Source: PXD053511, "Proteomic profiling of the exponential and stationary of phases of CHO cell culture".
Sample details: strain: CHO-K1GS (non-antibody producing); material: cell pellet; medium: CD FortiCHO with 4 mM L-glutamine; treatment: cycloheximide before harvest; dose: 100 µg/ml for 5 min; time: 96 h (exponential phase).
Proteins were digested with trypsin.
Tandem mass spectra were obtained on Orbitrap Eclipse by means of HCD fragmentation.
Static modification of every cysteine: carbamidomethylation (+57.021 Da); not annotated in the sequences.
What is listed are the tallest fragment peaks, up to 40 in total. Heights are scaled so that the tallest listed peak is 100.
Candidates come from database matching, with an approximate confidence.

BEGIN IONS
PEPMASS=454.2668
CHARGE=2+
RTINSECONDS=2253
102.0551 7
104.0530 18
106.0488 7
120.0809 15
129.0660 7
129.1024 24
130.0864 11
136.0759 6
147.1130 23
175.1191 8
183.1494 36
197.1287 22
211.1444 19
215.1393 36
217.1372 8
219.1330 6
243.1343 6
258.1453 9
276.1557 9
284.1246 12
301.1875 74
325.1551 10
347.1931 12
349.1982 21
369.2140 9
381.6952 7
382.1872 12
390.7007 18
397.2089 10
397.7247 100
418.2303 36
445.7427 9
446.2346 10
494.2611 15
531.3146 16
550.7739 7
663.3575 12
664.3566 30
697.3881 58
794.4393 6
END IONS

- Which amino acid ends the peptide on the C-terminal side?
  Lysine, written K.

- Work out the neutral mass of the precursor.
  Subtract 1.00728 from the m/z and multiply the result by 2: 906.519 Da.

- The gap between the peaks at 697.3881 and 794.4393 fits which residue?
  The spacing of 97.0512 matches proline (P), whose residue mass is 97.0528.

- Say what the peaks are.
  129.10 y1-H2O, 130.09 y1-NH3, 147.11 y1, 183.15 a2, 211.14 b2, 284.12 internal PDA, 301.19 y3, 349.20 y7++, 397.21 internal PDAI, 397.72 y8++, 494.26 b5, 697.39 y7, 794.44 y8

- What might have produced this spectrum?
  LPPDAIPGK
Probability correct: 0.99
Other candidates: none

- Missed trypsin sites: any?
  Missed sites: 0.

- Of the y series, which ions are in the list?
  y1, y3, y7 and y8.

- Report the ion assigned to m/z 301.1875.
  Identity of m/z 301.1875: y3 - the last 3 residues (PGK), charge 1+.